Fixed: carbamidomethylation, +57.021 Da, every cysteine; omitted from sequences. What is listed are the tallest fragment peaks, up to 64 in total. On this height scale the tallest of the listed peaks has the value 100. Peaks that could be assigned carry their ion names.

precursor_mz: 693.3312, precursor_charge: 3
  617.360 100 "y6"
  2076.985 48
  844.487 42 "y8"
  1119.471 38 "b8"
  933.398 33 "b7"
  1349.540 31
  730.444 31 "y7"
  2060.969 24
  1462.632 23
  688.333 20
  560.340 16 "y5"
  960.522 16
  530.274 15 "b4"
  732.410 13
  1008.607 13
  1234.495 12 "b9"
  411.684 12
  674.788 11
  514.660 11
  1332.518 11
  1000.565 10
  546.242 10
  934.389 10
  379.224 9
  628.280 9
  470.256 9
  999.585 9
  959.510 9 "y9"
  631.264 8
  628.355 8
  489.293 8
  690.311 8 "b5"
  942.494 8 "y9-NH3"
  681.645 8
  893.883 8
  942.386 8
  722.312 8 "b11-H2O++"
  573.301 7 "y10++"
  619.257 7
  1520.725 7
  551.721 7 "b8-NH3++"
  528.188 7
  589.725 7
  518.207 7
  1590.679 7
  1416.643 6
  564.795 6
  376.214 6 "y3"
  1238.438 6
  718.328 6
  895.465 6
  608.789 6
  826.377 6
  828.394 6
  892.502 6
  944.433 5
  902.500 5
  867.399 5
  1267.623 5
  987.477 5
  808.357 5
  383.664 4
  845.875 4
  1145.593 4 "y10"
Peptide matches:
1. CQKICDQWDNLGALTQK (almost certain, 99%)
Modified residues: only the fixed ones
Molecular formula: C87H140N26O29S2
Precursor error: -0.2 ppm
Share of listed intensity explained: 42%
Organism: Homo sapiens

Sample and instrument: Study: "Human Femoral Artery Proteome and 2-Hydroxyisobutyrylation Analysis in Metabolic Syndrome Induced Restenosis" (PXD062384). Source organism: Homo sapiens. The proteins were cleaved with trypsin. Measurements were performed with timsTOF Pro as the instrument. Fragment m/z values are singly charged equivalents where a charge could be assigned, and as recorded otherwise.